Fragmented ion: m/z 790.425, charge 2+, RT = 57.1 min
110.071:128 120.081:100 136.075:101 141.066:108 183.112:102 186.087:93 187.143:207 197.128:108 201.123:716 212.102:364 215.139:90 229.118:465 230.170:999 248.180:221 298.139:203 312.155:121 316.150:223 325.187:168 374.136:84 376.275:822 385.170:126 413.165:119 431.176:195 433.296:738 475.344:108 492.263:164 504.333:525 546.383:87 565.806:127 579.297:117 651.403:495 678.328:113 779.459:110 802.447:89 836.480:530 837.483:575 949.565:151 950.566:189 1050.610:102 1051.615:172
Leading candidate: DLSDVTLGQFAGK[TMT6plex], high, 90%
PTMs: a TMT 6/10/11-plex tag on K13
Monoisotopic mass: 1578.8456 Da
Neutral mass: 1578.835 Da
Residues whose order the peaks leave open: D1-L2
Labelled peaks: immonium F 120.081; int GQ 186.087; int TL-CO 187.143; int TL-H2O 197.128; a2 201.123; int TL 215.139; b2 229.118; whole tag 230.170; b3-H2O 298.139; b3 316.150; y1 376.275; b4-H2O 413.165; b4 431.176; y2 433.296; y3 504.333; y4 651.403; y5 779.459; y6 836.480; y7 949.565; y8 1050.610

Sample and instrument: Digestion enzyme: trypsin.